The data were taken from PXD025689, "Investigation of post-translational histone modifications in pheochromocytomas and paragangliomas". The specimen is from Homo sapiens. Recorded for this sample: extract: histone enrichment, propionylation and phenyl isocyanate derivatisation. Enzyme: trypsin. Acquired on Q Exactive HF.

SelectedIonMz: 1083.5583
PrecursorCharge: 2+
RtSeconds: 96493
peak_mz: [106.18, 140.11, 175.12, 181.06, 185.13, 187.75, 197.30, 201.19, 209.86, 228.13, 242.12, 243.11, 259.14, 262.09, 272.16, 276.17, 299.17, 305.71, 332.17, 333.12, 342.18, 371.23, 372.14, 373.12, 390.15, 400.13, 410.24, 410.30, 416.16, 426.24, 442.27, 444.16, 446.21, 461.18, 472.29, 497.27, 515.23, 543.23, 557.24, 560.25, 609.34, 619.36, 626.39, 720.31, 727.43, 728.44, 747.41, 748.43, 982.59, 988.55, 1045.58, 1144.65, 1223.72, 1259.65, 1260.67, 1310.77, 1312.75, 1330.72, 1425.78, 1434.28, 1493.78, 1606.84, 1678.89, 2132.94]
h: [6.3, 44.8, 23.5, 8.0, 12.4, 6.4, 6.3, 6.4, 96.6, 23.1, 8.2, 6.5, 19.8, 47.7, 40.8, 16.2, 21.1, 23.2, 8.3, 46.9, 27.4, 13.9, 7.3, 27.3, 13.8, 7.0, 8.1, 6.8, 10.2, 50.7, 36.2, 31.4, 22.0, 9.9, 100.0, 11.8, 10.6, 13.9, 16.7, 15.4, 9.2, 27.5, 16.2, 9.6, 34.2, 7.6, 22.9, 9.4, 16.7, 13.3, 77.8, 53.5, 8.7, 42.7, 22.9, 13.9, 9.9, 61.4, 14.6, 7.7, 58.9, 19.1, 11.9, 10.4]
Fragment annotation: 175.12 is y1 +R, 276.17 is y2 +T, 472.29 is y4 +PV, 619.36 is y5 +F, 747.41 is y6 +Q, 988.55 is y8 +GK[Propionyl], 1045.58 is y9 +G, 1144.65 is y10 +V, 1330.72 is y12 +AD, 1493.78 is y13 +Y, 1606.84 is y14 +L, 228.13 is b2 +VQ, 342.18 is b3 +N, 560.25 is b5 +M[Oxidation]A, 259.14 is y2-NH3, 543.23 is b5-NH3, 299.17 is int. GGK[Propionyl], 332.17 is int. M[Oxidation]AL, 333.12 is int. NM[Oxidation]A, 446.21 is int. NM[Oxidation]AL, 461.18 is int. QNM[Oxidation]A
Ranking:
1. VQNM[Oxidation]ALYADVGGK[Propionyl]QFPVTR, probability 0.90
PTMs: oxidation on M4 and propionylation on K13 | Molecular formula: C96H152N26O29S | Precursor error: +3.7 ppm | Share of listed intensity explained: 46% | Bonds covered: 13 of 18 | From protein: Translocon-associated protein subunit delta (SSR4, P51571)